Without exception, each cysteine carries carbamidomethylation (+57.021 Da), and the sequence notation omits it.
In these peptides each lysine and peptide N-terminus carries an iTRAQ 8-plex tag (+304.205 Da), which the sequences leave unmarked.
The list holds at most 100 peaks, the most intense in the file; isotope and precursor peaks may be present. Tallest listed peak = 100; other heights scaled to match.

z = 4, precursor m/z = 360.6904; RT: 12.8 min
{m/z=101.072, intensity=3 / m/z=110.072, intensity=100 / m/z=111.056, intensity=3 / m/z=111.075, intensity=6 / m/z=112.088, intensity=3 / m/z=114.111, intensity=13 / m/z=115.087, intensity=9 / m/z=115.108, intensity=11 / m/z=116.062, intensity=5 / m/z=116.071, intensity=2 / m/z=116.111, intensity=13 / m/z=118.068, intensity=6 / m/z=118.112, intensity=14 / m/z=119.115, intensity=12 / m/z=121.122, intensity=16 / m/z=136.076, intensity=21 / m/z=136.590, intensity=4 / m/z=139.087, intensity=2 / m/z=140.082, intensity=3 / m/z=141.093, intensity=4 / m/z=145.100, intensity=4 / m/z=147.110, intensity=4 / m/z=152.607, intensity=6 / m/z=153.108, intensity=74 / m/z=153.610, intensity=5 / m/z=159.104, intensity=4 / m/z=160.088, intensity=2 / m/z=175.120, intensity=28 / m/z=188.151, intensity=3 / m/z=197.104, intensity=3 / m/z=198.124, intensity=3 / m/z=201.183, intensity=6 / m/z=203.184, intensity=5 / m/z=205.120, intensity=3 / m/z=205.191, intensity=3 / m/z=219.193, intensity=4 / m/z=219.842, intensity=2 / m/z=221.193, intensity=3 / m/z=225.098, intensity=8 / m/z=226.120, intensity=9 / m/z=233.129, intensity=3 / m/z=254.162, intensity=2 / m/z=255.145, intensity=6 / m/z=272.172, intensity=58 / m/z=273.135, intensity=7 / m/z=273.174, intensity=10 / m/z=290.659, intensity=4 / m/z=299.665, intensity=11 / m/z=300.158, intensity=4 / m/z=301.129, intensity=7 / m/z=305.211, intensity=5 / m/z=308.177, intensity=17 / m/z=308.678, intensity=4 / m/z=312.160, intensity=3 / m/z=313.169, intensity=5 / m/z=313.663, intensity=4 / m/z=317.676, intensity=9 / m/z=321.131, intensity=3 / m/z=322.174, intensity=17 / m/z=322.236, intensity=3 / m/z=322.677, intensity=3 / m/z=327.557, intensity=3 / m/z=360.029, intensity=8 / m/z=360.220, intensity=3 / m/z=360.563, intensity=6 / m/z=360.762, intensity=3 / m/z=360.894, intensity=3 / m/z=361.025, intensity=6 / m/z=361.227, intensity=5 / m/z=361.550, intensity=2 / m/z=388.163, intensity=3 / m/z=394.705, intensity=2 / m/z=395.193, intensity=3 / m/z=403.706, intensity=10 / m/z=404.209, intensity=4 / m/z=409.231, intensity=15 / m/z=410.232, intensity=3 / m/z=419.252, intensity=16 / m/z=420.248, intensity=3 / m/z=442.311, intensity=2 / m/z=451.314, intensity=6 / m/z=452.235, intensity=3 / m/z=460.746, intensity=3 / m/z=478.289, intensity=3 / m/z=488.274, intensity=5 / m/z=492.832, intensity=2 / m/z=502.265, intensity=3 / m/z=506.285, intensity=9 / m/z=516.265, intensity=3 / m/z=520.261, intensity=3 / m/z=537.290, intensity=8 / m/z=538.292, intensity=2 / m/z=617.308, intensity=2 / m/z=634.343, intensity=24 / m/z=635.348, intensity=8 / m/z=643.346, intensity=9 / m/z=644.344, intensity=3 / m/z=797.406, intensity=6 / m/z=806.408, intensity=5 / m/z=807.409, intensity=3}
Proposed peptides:
  SNQYSFHPR	likely
  SNQYSFPHR	unlikely
Observed mass: 1438.732 Da
Assigned peaks, assuming the first:
| m/z | ion |
|---|---|
| 101.072 | imm. Q |
| 110.072 | imm. H |
| 111.075 | imm. H isotope |
| 112.088 | imm. R-NH3 |
| 114.111 | reporter |
| 115.108 | reporter |
| 116.111 | reporter |
| 118.112 | reporter |
| 119.115 | reporter |
| 121.122 | reporter |
| 136.076 | imm. Y |
| 136.590 | y2 2+ |
| 175.120 | y1 |
| 205.120 | y3 2+ |
| 254.162 | y2-H2O |
| 255.145 | y2-NH3 |
| 272.172 | y2 |
| 273.174 | y2 isotope |
| 312.160 | y7 3+ |
| 313.169 | y5-H2O 2+ |
| 313.663 | y5-NH3 2+ |
| 322.174 | y5 2+ |
| 322.677 | y5 2+ isotope |
| 395.193 | y6-NH3 2+ |
| 403.706 | y6 2+ |
| 404.209 | y6 2+ isotope |
| 409.231 | y3 |
| 410.232 | y3 isotope |
| 478.289 | a2 |
| 488.274 | b2-H2O |
| 506.285 | b2 |
| 538.292 | y4-H2O |
| 617.308 | b3-NH3 |
| 634.343 | b3 |
| 635.348 | b3 isotope |
| 797.406 | b4 |
| 806.408 | y6 |
| 807.409 | y6 isotope |

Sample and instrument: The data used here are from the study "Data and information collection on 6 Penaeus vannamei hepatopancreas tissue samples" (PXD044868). The sample originates from Penaeus vannamei. Recorded for this sample: material: hepatopancreas; treatment: white spot syndrome virus infection; time: 12 h post infection. Proteolytic enzyme: trypsin. Acquisition instrument: Q Exactive HF.